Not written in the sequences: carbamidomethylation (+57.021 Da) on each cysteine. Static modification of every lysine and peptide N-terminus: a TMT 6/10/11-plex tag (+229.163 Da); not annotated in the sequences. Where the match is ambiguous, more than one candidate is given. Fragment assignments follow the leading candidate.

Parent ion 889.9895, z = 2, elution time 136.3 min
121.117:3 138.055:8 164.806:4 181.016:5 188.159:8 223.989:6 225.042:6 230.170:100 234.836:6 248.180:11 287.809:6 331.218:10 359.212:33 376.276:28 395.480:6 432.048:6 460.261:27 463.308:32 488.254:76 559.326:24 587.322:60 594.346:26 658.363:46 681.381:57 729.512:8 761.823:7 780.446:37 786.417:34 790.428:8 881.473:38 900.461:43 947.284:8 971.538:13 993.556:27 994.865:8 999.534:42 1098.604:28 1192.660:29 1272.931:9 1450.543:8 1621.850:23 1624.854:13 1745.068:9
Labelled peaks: y1+ 376.276 | y2+ 463.308 | y3+ 594.346 | y4+ 681.381 | y5+ 780.446 | y7+ 993.556 | y9+ 1192.660 | b1+ 359.212 | b2+ 488.254 | b3+ 587.322 | b4+ 658.363 | b5+ 786.417 | b6+ 900.461 | b7+ 999.534 | b8+ 1098.604 | a1+ 331.218 | a2+ 460.261 | a3+ 559.326 | a7+ 971.538 | prec-NH3++ 881.473 | whole tag 230.170
Leading candidate: EEVAQNVVSMSK
Reliability: 99%
PTMs: only the fixed ones
Elemental formula: C70[13C]8H133N17[15N]2O25S
Mass error: -0.3 ppm
Explained intensity: 82%
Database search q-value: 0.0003
Protein's organism: Homo sapiens
Observed mass: 1777.964 Da
Order not fixed by the main ion series: none

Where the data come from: Source species: Homo sapiens. Sample conditions: material: lung tissue; clinical group: never-smoker lung adenocarcinoma without EGFR or ALK alteration; extract: tryptic peptides, high-pH reversed-phase fraction, global proteome; fraction: 14. Enzyme used for proteolysis: trypsin. Measured on Q Exactive (HCD).